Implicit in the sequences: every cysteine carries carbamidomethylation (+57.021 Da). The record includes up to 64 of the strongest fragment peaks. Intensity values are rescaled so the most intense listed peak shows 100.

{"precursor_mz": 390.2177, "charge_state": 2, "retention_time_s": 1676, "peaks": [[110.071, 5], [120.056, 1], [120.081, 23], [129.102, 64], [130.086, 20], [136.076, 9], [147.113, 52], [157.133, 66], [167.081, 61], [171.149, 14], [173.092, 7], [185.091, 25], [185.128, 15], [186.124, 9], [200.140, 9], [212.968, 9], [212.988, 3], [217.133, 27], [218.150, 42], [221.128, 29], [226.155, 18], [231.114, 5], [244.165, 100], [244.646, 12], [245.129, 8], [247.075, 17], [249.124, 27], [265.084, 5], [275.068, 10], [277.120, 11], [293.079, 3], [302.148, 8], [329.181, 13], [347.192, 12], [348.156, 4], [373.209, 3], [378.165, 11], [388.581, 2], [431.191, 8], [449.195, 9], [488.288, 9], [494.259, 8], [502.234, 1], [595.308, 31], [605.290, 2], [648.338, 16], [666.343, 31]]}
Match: LATFEAK, probability 0.99
Modified residues: none
Chemical formula: C36H58N8O11
Precursor error: -2.1 ppm
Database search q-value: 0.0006
Annotated peaks: {"imm. F": 120.081, "y1-18": 129.102, "y1-17": 130.086, "y1": 147.113, "a2": 157.133, "b2": 185.128, "y2-18": 200.140, "y2": 218.150, "y3-18": 329.181, "y3": 347.192, "int(FEA)": 348.156, "int(TFE)": 378.165, "y4": 494.259, "y5": 595.308, "y6-18": 648.338, "y6": 666.343}

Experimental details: Proteins were proteolysed with trypsin. Instrument = Q Exactive HF.